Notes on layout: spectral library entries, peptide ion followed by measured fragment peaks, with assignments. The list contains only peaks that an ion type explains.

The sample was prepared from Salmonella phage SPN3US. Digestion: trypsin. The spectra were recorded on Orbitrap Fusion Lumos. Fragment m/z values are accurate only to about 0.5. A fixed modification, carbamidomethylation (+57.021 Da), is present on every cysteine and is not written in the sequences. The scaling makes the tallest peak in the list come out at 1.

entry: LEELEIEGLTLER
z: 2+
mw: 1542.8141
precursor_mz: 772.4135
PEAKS
175.2 , 0.40 <y1>
215.1 , 0.56 <a2>
225.1 , 0.32 <b2-H2O>
243.2 , 1.00 <b2>
354.2 , 0.23 <b3-H2O>
372.2 , 0.77 <b3>
399.2 , 0.24 <y3-H2O>
485.3 , 0.35 <b4>
501.3 , 0.35 <y4-NH3>
518.3 , 0.28 <y4>
586.3 , 0.24 <a5>
614.3 , 0.26 <b5>
631.4 , 0.20 <y5>
688.4 , 0.70 <y6>
763.4 , 0.29 <precursor-H2O++>
817.4 , 0.87 <y7>
930.5 , 0.62 <y8>
1059.5 , 0.70 <y9>
//
Probability correct: 99%